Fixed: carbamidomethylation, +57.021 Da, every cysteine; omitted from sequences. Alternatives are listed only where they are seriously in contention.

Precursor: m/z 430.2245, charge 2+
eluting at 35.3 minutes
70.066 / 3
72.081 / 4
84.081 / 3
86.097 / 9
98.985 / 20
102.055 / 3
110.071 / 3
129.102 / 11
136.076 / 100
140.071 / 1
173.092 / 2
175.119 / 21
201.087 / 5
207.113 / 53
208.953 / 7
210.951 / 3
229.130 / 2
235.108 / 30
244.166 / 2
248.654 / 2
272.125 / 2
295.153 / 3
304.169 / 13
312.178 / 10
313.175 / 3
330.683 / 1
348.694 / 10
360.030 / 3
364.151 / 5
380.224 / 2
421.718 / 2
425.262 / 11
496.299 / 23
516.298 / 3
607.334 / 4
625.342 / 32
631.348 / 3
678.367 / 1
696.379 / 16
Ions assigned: y1 = 175.119, y2 = 312.178, y3 = 425.262, y4 = 496.299, y4++ = 248.654, y5 = 625.342, y5++ = 313.175, y6 = 696.379, y6++ = 348.694, b2 = 235.108, b3 = 364.151, y2-NH3 = 295.153, y5-H2O = 607.334, y5-H2O++ = 304.169, y6-H2O = 678.367, a2 = 207.113, int AE-CO = 173.092, int AE = 201.087, int AEA = 272.125, L/I immonium = 86.097, E immonium = 102.055, H immonium = 110.071, Y immonium = 136.076
Call: YAEALHR [0.99]
Formula: C38H58N12O11
Calculated mass: 858.4348 Da
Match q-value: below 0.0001
Protein match: Pyochelin synthetase PchF (pchF, Q9HWG4)
Organism: Pseudomonas aeruginosa
Measured neutral mass: 858.434 Da

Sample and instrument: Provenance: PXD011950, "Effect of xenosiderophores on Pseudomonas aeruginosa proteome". The sample originates from Pseudomonas aeruginosa PAO1. Conditions of this sample: strain: PAO1; material: cell lysate; medium: iron-starvation medium. enzyme=trypsin. Which instrument? Q Exactive.